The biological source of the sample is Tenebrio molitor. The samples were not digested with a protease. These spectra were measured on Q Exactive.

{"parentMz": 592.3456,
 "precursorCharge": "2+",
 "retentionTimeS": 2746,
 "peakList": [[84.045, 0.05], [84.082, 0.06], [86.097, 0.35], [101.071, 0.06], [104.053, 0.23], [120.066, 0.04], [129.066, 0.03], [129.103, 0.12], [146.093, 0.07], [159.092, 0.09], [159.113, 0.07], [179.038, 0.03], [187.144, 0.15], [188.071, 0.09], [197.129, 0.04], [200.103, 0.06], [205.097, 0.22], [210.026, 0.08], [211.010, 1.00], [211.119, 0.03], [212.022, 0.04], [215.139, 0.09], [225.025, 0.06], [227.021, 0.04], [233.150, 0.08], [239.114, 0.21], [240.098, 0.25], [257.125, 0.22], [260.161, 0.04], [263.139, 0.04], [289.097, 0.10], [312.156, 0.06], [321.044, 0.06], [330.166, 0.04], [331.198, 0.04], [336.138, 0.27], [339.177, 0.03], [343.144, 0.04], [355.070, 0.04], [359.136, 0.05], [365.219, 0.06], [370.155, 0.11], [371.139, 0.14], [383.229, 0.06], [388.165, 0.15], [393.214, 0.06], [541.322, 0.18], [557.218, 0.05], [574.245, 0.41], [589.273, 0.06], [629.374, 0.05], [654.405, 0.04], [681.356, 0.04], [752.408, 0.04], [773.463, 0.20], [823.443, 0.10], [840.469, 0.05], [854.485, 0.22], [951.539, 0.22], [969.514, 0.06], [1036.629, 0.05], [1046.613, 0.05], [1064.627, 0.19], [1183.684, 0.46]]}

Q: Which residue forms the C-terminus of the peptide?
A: T, that is, threonine.

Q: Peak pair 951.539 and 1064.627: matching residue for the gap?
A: The match is leucine or isoleucine (L/I): gap 113.088, residue mass 113.084.

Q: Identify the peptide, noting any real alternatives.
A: [-17.0265]-QLSVGQRAKLT (confidence 99%)

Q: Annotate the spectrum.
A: a1 at 84.045, K-NH3 immonium at 84.082, L/I immonium at 86.097, Q immonium at 101.071, y1 at 120.066, a2 at 197.129, y2-H2O at 215.139, y2 at 233.150, b3 at 312.156, b4-H2O at 393.214, b7 at 752.408, y7 at 773.463, b8 at 823.443, b9 at 951.539, a10 at 1036.629, b10-H2O at 1046.613, b10 at 1064.627, parent at 1183.684

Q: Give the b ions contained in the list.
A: b3, b7, b8, b9 and b10.

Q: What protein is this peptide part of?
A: peptidylprolyl isomerase (GEV33_013567, A0A8J6H6X2), residues 66 to 76.

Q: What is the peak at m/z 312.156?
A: That's b3 at m/z 312.156, in other words the first 3 residues (QLS), charge 1+.